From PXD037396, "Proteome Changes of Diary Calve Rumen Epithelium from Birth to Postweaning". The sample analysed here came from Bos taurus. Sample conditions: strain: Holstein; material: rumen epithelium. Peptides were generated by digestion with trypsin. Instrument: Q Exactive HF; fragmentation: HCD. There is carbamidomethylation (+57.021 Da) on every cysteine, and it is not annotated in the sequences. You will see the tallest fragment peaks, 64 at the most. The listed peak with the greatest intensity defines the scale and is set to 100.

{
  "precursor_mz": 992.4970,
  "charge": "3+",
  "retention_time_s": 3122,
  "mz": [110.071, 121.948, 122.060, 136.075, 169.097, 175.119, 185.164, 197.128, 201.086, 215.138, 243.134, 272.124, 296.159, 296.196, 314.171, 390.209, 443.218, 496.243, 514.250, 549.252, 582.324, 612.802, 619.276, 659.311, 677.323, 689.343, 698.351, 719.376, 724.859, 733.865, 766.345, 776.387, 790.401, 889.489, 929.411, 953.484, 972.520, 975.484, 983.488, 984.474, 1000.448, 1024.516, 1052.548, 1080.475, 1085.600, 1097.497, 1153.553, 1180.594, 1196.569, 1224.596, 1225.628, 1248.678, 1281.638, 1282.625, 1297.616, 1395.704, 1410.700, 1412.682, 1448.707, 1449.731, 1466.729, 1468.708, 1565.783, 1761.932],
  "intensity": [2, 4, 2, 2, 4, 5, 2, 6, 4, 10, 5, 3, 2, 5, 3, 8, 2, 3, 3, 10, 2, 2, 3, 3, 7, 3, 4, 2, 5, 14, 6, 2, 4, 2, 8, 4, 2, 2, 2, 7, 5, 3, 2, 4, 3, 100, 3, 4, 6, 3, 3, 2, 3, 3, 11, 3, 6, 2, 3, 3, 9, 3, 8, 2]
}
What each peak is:
110.071 → immonium H
136.075 → immonium Y
169.097 → internal PA
175.119 → y1
197.128 → internal PV
201.086 → internal AE
215.138 → a2
243.134 → b2
272.124 → internal AEA
296.159 → b3-H2O
314.171 → b3
390.209 → y3
443.218 → b4
496.243 → b5-H2O
514.250 → b5
549.252 → y9++
582.324 → internal PVTNAV
619.276 → y5
659.311 → b6-H2O
677.323 → b6
689.343 → b13-H2O++
698.351 → b13++
724.859 → b14-H2O++
733.865 → b14++
766.345 → y6
790.401 → b7
929.411 → y7
984.474 → b9
1000.448 → y8
1080.475 → y9-NH3
1097.497 → y9
1180.594 → b11
1196.569 → y10
1281.638 → b12
1297.616 → y11
1395.704 → b13
1410.700 → y12
1448.707 → b14-H2O
1466.729 → b14
1565.783 → b15
1761.932 → b17-H2O
Hits:
1) EIAEAYLGHPVTNAVITVPAYFNDSQR (0.99)
PTMs: none | Formula: C134H203N35O42 | Theoretical neutral mass: 2974.4825 Da | Precursor mass error: -4.5 ppm | Backbone bonds with an ion: 21 of 26 | Measured neutral mass: 2974.469 Da